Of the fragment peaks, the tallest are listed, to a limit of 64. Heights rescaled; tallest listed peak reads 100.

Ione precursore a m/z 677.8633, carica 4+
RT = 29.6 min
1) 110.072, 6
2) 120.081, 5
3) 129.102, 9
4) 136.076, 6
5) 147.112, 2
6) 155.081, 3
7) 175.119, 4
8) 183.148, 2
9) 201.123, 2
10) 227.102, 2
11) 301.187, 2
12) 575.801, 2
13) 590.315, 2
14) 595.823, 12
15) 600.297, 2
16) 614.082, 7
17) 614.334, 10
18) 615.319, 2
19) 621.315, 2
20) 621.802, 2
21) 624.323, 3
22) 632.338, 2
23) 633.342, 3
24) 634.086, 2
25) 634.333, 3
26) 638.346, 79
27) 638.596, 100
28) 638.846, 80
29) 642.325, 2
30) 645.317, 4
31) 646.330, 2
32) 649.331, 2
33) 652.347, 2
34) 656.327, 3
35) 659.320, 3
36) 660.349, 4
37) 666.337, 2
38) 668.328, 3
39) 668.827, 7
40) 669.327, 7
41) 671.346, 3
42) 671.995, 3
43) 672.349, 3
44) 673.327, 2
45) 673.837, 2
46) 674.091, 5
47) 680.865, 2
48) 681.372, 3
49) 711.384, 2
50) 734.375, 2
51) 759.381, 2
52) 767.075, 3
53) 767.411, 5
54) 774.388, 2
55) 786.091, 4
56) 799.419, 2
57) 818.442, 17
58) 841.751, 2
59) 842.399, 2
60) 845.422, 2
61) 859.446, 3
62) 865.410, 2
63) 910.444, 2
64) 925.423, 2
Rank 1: SAPPGPAWRPPGPHLPPAPGQPRGASR (0.60); else anything else (0.40)
Peak identities: immonium H = 110.072 | y1 = 175.119 | y12²⁺ = 595.823 | y24⁴⁺ = 614.082 | y24⁴⁺ M+1 = 614.334 | y25⁴⁺ = 638.346 | y25⁴⁺ M+1 = 638.596 | y25⁴⁺ M+2 = 638.846 | y22³⁺ = 767.075 | y22³⁺ M+1 = 767.411 | y23³⁺ = 786.091 | b16-H2O²⁺ = 799.419 | y24³⁺ = 818.442

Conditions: Fragmentation was carried out by HCD. Sample: chemically synthesised peptides.